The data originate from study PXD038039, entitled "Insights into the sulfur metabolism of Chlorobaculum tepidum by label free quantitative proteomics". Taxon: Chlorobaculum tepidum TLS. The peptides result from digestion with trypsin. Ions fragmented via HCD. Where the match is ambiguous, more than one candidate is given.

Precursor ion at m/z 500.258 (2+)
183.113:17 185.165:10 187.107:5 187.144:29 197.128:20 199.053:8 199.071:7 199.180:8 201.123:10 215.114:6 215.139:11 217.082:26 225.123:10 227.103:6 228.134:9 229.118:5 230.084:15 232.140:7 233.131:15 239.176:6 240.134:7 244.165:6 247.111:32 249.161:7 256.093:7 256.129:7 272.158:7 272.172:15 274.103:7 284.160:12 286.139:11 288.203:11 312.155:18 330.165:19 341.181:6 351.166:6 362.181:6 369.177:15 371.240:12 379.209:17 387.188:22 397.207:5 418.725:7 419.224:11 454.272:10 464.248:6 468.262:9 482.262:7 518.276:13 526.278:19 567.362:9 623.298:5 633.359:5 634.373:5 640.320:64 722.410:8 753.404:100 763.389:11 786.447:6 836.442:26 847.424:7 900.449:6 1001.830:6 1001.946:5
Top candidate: VM(ox)INFFGR
Reliability: 99%
Modifications: oxidation on M2; Elemental formula: C46H70N12O11S; Calculated monoisotopic mass: 998.5008 Da; Explained intensity: 38%; Protein match: Transcription termination/antitermination protein NusG (nusG, Q8KG20); Residues: 168-175; Precursor neutral mass: 998.501 Da
Peak identities: 232.140 y_2; 379.209 y_3; 526.278 y_4; 640.320 y_5; 753.404 y_6; 900.449 y_7; 247.111 b_2; 215.114 y_2-NH3; 362.181 y_3-NH3; 623.298 y_5-NH3; 836.442 y_7-CH4SO; 183.113 b_2-CH4SO; 468.262 parent-CH4SO²⁺